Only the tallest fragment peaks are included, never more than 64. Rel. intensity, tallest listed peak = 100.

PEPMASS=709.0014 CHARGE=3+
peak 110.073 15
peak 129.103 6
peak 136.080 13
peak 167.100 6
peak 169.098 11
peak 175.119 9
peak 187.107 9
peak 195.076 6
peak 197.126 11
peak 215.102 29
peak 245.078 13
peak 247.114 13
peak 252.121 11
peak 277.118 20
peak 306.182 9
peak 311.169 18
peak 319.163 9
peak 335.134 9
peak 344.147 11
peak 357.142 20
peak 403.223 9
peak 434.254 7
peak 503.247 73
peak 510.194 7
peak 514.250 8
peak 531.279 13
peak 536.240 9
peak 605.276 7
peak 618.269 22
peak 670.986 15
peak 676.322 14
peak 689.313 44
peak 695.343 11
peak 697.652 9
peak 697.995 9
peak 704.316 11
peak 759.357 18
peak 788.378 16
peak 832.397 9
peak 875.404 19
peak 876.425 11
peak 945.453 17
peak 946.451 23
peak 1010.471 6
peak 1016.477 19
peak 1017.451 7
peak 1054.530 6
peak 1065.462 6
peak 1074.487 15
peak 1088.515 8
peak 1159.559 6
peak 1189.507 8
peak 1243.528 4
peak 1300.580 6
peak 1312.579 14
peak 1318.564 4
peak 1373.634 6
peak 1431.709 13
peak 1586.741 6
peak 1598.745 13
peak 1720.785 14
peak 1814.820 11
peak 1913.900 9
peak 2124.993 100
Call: NPVVM[Oxidation]IHEN[Deamidated]GAASVADPSGDK
Probability correct: 90%
PTMs: oxidation on M5 and deamidation on N9; Chemical formula: C88H141N25O34S; Calculated monoisotopic mass: 2123.9793 Da; Precursor neutral mass: 2123.982 Da; Order taken from the database: V4-H7, E8-N9, G10-A11, P17-S18, G19-K21
Matched peaks: 319.163 (y3+), 503.247 (y5+), 618.269 (y6+), 689.313 (y7+), 788.378 (y8+), 875.404 (y9+), 946.451 (y10+), 1074.487 (y12+), 1318.564 (y14+), 1814.820 (y18+), 1913.900 (y19+), 670.986 (y20+++), 311.169 (b3+), 129.103 (y1-H2O+), 1300.580 (y14-H2O+), 195.076 (b2-NH3+), 2124.993 (p+), 357.142 (internal DPSG), 110.073 (H immonium)

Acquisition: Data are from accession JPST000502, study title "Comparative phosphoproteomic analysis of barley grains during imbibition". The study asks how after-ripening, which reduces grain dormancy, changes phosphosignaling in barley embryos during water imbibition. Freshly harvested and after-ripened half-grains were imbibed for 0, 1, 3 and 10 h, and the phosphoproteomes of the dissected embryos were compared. The digestion used trypsin. Instrument of acquisition: TripleTOF 5600.